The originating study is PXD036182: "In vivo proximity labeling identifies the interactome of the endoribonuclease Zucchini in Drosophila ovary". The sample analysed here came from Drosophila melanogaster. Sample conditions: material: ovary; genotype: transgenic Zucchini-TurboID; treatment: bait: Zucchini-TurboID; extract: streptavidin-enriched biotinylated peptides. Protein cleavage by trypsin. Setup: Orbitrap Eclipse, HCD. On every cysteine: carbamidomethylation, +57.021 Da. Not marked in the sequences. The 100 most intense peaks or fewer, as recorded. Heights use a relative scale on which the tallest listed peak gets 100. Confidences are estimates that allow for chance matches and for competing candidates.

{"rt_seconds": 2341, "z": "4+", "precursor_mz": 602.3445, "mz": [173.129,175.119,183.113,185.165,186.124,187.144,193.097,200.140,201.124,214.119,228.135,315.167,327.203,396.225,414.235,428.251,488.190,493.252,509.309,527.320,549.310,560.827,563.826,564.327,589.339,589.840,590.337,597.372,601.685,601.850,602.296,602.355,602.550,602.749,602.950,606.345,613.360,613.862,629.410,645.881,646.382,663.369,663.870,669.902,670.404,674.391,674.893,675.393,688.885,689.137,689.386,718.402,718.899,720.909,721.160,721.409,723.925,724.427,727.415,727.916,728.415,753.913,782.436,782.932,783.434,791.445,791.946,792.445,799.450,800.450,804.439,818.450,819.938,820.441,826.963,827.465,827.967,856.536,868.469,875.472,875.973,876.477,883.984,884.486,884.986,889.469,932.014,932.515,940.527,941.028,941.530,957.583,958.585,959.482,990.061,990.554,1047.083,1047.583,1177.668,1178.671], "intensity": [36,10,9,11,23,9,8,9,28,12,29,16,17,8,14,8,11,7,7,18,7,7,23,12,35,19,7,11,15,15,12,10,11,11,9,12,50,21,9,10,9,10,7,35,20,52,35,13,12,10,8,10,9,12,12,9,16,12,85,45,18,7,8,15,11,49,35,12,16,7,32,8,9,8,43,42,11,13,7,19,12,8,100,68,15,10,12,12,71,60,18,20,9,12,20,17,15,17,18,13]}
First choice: ISINVLNAQDIVVAGRSRQPQK
ID confidence: 0.99
Mods: none
Chemical formula: C103H180N34O32
Calculated mass: 2405.3503 Da
Intensity explained: 64%
Precursor neutral mass: 2405.349 Da
Peak annotations:
173.129  a2+
183.113  b2-H2O+
186.124  int(NV-CO)
200.140  int(IN-CO)
201.124  b2+
214.119  int(NV)
228.135  int(IN)
315.167  int(SIN)
327.203  int(INV)
414.235  int(SINV)
428.251  b4+
509.309  b5-H2O+
527.320  b5+
563.826  y10++
564.327  y10++ isotope
613.360  y11++
613.862  y11++ isotope
669.902  y12++
670.404  y12++ isotope
727.415  y13++
727.916  y13++ isotope
728.415  y13++ 2nd isotope
782.436  y14-H2O++
782.932  y14-NH3++
783.434  y14-NH3++ isotope
791.445  y14++
791.946  y14++ isotope
792.445  y14++ 2nd isotope
818.450  y15-NH3++
826.963  y15++
827.465  y15++ isotope
827.967  y15++ 2nd isotope
875.472  y16-NH3++
875.973  y16-NH3++ isotope
876.477  y16-NH3++ 2nd isotope
883.984  y16++
884.486  y16++ isotope
884.986  y16++ 2nd isotope
932.014  y17-NH3++
932.515  y17-NH3++ isotope
940.527  y17++
941.028  y17++ isotope
941.530  y17++ 2nd isotope
990.061  y18++
990.554  y18++ isotope
1047.083  y19++
1047.583  y19++ isotope